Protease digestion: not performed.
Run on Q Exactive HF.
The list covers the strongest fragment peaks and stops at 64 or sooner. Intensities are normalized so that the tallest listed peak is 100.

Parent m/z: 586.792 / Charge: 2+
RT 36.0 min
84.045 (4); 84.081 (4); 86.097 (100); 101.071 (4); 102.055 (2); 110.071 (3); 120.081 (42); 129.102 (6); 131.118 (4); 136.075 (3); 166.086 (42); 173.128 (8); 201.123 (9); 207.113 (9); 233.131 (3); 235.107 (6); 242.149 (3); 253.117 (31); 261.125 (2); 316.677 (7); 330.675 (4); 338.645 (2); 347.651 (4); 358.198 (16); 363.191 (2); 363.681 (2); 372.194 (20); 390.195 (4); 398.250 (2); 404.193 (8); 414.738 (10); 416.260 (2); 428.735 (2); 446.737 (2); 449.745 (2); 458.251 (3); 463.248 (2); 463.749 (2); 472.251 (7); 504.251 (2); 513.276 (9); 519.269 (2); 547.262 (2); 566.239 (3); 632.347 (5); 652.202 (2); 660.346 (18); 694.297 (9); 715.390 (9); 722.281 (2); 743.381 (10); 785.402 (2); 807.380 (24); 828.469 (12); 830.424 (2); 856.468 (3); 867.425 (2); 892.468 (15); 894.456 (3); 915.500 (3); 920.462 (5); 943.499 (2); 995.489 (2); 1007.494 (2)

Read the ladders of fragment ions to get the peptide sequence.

Converting the precursor at m/z 586.792 (2+) to neutral mass gives 1171.569 Da.

b ions, from the N-terminus, starting at a proton (1.007):
b2 242.149: +241.142 = a gap that may be L/I + Q (this step gives no order)
b3 398.250: +156.101 = R
b4 513.276: +115.026 = D
b5 660.346: +147.070 = F
b6 807.380: +147.034 = M(+15.99)
b7 920.462: +113.082 = L/I
b8 1007.494: +87.032 = S
The whole peptide (MH+ - H2O) lies 147.07 above the last b ion, matching F

Result: <gap 241.142>RDFM(ox)LSF, incomplete where a mass is shown. Leu and Ile weigh the same, so both are written L.

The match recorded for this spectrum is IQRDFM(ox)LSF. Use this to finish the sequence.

The gap of 241.142 is IQ, calculated 241.143.
Calculated mass 1171.570 Da; observed 1171.569 Da.

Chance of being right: 99%
Fragment matches: imm L/I at 86.097, imm F at 120.081, y1 at 166.086, y2 at 253.117, b6 at 807.380, b5 at 660.346, a7 at 892.468, b6-CH4SO at 743.381, internal LS at 201.123, b4 at 513.276, b6(2+) at 404.193, internal LS-CO at 173.128, y2-H2O at 235.107, a5 at 632.347, b7 at 920.462, b5(2+) at 330.675, imm Q at 101.071, imm Q-NH3 at 84.045, internal RDFM(ox) at 566.239, b2 at 242.149, internal M(ox)L-CO at 233.131, b7-CH4SO at 856.468, b3 at 398.250, y8-CH4SO at 995.489, b8 at 1007.494, internal QRDF at 547.262, b8(2+) at 504.251, internal M(ox)L at 261.125, b8-CH4SO at 943.499